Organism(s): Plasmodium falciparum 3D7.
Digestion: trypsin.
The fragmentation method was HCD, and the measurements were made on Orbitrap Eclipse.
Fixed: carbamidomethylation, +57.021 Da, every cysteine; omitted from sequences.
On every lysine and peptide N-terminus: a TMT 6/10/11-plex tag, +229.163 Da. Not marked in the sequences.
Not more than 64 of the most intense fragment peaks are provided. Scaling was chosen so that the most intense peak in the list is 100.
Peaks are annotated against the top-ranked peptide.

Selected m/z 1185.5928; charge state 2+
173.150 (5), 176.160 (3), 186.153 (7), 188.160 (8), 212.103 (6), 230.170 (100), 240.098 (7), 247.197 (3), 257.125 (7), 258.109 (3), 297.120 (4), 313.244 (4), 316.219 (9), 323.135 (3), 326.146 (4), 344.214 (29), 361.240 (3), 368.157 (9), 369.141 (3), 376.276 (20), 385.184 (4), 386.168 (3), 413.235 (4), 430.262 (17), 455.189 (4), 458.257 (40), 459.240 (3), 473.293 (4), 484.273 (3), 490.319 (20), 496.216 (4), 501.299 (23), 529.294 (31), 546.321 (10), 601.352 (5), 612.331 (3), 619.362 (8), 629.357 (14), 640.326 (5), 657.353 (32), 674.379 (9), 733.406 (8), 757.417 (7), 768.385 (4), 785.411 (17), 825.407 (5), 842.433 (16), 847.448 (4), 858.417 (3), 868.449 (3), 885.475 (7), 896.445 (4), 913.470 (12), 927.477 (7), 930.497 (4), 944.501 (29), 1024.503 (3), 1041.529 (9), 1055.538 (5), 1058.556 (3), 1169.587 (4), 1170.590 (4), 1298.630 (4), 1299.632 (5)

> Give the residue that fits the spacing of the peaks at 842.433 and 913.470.
The residue matching the gap of 71.037 is alanine (A), residue mass 71.037.

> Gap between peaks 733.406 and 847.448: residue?
The interval measures 114.042 and matches asparagine (N), residue mass 114.043.

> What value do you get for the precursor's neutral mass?
By the relation M = (m/z − 1.00728) × 2, M is 2369.171 Da.

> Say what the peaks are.
376.276: y(1)+ +K, 490.319: y(2)+ +N, 619.362: y(3)+ +E, 733.406: y(4)+ +N, 847.448: y(5)+ +N, 944.501: y(6)+ +P, 344.214: b(1)+ +N, 458.257: b(2)+ +N, 529.294: b(3)+ +A, 657.353: b(4)+ +Q, 785.411: b(5)+ +Q, 842.433: b(6)+ +G, 913.470: b(7)+ +A, 1041.529: b(8)+ +Q, 1169.587: b(9)+ +Q, 1298.630: b(10)+ +E, 473.293: y(2)-NH3+, 601.352: y(3)-H2O+, 927.477: y(6)-NH3+, 1055.538: y(7)-NH3+, 640.326: b(4)-NH3+, 768.385: b(5)-NH3+, 825.407: b(6)-NH3+, 896.445: b(7)-NH3+, 1024.503: b(8)-NH3+, 316.219: a(1)+, 430.262: a(2)+, 501.299: a(3)+, 629.357: a(4)+, 757.417: a(5)+, 885.475: a(7)+, 212.103: PN internal, 240.098: QE-H2O internal, 257.125: QQ internal, 258.109: QE internal, 326.146: PNN internal, 368.157: QQE-H2O internal, 385.184: AQQG internal, 386.168: QQE internal, 455.189: PNNE internal, 230.170: whole tag, 1170.590: b(9)+ M+1, 1299.632: b(10)+ M+1

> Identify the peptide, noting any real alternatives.
#1 NNAQQGAQQEQPNNENK [99%]

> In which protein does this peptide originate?
Heat shock protein 70 (PF3D7_1134000, Q8II24), residues 639 to 655.

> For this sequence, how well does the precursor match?
The computed m/z is 1185.5936; the error is therefore -0.6 ppm.

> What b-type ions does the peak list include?
b1, b2, b3, b4, b5, b6, b7, b8, b9 and b10.

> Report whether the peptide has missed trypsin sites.
Zero missed sites.